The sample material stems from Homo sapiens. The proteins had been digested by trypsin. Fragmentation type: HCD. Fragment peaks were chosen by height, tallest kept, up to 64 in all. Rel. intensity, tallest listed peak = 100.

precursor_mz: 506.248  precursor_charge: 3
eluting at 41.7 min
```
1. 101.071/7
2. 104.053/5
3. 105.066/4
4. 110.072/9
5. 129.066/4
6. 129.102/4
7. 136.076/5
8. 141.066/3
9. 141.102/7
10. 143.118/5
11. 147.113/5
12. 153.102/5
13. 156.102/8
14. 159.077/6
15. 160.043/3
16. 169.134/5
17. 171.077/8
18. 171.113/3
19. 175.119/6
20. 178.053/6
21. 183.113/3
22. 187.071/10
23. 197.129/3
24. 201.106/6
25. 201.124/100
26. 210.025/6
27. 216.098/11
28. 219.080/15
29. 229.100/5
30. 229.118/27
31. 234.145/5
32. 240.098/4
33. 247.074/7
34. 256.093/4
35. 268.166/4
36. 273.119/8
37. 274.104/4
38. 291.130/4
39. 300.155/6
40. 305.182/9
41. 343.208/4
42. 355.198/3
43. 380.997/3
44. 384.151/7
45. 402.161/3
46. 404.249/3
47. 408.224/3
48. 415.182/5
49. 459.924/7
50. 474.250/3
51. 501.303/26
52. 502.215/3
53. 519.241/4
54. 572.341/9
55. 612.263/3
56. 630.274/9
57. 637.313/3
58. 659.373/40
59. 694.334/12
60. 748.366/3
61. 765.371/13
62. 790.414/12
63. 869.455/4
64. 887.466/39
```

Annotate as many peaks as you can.
201.124,a_2
659.373,y_7
887.466,y_9
229.118,b_2
501.303,y_5
219.080,int. MS
790.414,y_8
216.098,int. SQ
187.071,int. AD
630.274,b_6
572.341,y_6
305.182,y_3
101.071,immonium Q
159.077,int. SA
201.106,int. PM-CO
300.155,b_3
229.100,int. PM
234.145,y_2
104.053,immonium M
169.134,int. PV-CO
147.113,y_1
415.182,b_4
143.118,int. VA-CO
274.104,int. ADS
256.093,int. ADS-H2O
268.166,int. APV
869.455,y_9-H2O
129.102,y_1-H2O
355.198,int. SAPV
197.129,int. PV
402.161,int. ADSQ
141.066,int. SA-H2O
404.249,y_4
612.263,b_6-H2O
171.113,int. VA
502.215,b_5

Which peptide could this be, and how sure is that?
DIADSQPMSAPVASK 99%

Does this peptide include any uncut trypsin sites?
No missed cleavages.

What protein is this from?
Homeobox protein SIX4 (SIX4, Q9UIU6), residues 636 to 650.